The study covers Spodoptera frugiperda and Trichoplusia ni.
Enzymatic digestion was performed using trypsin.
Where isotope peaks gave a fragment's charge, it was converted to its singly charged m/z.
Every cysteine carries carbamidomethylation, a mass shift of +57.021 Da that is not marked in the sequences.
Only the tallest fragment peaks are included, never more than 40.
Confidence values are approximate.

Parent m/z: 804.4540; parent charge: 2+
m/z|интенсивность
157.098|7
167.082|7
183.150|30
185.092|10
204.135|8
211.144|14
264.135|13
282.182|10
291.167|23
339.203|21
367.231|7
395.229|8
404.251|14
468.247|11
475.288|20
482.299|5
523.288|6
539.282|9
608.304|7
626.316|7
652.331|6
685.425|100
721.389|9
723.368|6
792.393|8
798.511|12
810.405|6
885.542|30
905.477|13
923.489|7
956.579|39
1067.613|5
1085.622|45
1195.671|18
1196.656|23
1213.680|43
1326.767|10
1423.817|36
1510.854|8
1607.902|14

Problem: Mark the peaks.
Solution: y2 at 204.135, y3 at 291.167, y4 at 404.251, y5 at 475.288, y7 at 685.425, y8 at 798.511, y9 at 885.542, y10 at 956.579, y11 at 1085.622, y12 at 1213.680, y13 at 1326.767, y14 at 1423.817, y15 at 1510.854, b2 at 185.092, b4 at 395.229, b5 at 523.288, b6 at 652.331, b7 at 723.368, b8 at 810.405, b9 at 923.489, y11-H2O at 1067.613, y12-H2O at 1195.671, y12-NH3 at 1196.656, b2-H2O at 167.082, b3-H2O at 264.135, b8-H2O at 792.393, b9-H2O at 905.477, a2 at 157.098, precursor at 1607.902, int PI-CO at 183.150, int PI at 211.144, int PIA at 282.182, int PIQ at 339.203, int PIQE at 468.247, int PIALS at 482.299, int PIQEA at 539.282, int PIQEAS at 626.316

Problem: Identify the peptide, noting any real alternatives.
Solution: PSPIQEASIPIALSGK, probability 0.99

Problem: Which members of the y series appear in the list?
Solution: y2, y3, y4, y5, y7, y8, y9, y10, y11, y12, y13, y14 and y15.

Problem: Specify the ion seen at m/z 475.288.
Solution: m/z 475.288: y5, the last 5 residues (ALSGK), charge 1+.